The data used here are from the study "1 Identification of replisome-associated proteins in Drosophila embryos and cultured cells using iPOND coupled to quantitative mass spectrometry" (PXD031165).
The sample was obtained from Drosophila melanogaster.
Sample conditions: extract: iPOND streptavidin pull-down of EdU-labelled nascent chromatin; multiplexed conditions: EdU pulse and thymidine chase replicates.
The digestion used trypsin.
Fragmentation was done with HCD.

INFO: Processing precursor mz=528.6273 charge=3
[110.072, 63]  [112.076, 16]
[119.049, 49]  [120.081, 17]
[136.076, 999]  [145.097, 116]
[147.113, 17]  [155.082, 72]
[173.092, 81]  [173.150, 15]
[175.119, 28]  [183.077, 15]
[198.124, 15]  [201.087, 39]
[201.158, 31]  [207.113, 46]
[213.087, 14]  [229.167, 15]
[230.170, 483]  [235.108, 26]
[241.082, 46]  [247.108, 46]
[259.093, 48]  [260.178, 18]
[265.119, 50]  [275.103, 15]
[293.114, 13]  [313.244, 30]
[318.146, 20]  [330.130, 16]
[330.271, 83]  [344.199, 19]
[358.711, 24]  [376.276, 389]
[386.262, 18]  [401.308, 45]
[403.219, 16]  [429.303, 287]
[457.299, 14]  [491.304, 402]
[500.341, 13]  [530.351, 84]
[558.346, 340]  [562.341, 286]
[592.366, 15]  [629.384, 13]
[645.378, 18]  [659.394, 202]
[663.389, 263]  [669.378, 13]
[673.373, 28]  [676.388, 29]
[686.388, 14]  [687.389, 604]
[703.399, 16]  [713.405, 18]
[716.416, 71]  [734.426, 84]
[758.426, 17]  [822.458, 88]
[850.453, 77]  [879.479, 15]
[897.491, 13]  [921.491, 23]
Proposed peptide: K[TMT6plex]AEEYATADK[TMT6plex]
Assignment confidence: 0.90
Alternatives: [TMT6plex]-KAEEYATADK[TMT6plex] 0.05
The fragments leave the site open.
PTMs: a TMT 6/10/11-plex tag on K1 and a TMT 6/10/11-plex tag on K10
Calculated mass: 1582.8608 Da
Intensity explained: 90%
Cleavages seen: 8 of 9
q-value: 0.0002
Source protein: Heat shock 70 kDa protein cognate 5 (Hsc70-5, P29845)
Species: Drosophila melanogaster
Order taken from the database: K1-A2
Assignments under the best match:
* 136.08 = Imm-Y
* 145.10 = int AT-CO
* 155.08 = int AT-H2O
* 173.09 = int AT
* 183.08 = int AE-H2O
* 201.09 = int AE
* 207.11 = int YA-CO
* 230.17 = intact tag
* 235.11 = int YA
* 241.08 = int EE-H2O
* 259.09 = int EE
* 265.12 = int EY-CO
* 275.10 = int EY-H2O
* 293.11 = int EY
* 330.13 = int AEE
* 330.27 = a1
* 344.20 = b4^2
* 358.71 = y5-H2O^2
* 376.28 = y1
* 401.31 = a2
* 429.30 = b2
* 491.30 = y2
* 530.35 = a3
* 558.35 = b3
* 562.34 = y3
* 645.38 = y4-H2O
* 659.39 = a4
* 663.39 = y4
* 669.38 = b4-H2O
* 687.39 = b4
* 716.42 = y5-H2O
* 734.43 = y5
* 822.46 = a5
* 850.45 = b5
* 879.48 = y6-H2O
* 897.49 = y6
* 921.49 = b6